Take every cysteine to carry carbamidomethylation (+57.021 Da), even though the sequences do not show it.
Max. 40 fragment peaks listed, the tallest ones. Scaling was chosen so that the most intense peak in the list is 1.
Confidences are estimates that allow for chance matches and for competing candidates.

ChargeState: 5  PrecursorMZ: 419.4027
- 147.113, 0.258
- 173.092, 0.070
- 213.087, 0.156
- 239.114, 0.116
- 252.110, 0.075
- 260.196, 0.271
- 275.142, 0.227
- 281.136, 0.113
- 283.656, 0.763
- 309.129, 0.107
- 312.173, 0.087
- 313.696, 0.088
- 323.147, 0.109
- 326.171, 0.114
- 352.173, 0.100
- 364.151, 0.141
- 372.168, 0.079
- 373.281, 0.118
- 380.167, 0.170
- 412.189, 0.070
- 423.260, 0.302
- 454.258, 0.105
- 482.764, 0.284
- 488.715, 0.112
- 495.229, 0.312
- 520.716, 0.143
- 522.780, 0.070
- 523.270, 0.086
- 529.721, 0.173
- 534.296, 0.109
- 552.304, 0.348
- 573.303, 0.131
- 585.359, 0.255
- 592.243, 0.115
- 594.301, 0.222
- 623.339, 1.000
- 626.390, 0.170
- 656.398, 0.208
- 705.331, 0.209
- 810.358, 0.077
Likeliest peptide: TMHTYHTEGAGGGHAPDIIK
Estimated probability: 0.70
Alternatives: TM[Oxidation]HTFHTEGAGGGHAPDIIK, probability 0.20
Peak annotations, assuming the first: y1+ (147.113); y2+ (260.196); y3+ (373.281); y5+ (585.359); y6+ (656.398); y9++ (454.258); y10++ (482.764); b9++ (529.721); b9-H2O++ (520.716); internal GGH (252.110); internal GGGH (309.129); internal GGHA (323.147); internal PDI (326.171)

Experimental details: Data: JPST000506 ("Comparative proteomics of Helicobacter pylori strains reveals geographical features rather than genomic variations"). Proteins were subjected to digestion with trypsin.